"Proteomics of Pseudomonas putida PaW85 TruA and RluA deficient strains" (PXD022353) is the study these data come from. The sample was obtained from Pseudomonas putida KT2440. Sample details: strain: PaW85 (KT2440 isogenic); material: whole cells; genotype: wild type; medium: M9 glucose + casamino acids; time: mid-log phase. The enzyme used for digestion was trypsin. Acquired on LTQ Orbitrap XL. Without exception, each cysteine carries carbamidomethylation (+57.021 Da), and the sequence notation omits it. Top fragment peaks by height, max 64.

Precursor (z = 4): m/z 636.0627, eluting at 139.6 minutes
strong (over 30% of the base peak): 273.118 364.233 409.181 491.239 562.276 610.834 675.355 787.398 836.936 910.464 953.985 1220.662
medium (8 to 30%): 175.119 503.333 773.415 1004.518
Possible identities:
  SGQFNTSFVESHPELTNYSIKR (0.90)
Mods: none
Calculated monoisotopic mass: 2540.2296 Da
Precursor error: -3.1 ppm
Backbone bonds with an ion: 9 of 21
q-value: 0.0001
From protein: Biotin carboxylase (pycA, Q88C36)
Taxon: Pseudomonas putida
Precursor neutral mass: 2540.222 Da
Peak assignments:
y1	175.119
y4	503.333
y10	1220.662
y10²⁺	610.834
y13²⁺	787.398
y14²⁺	836.936
y15²⁺	910.464
y16²⁺	953.985
y17²⁺	1004.518
b3	273.118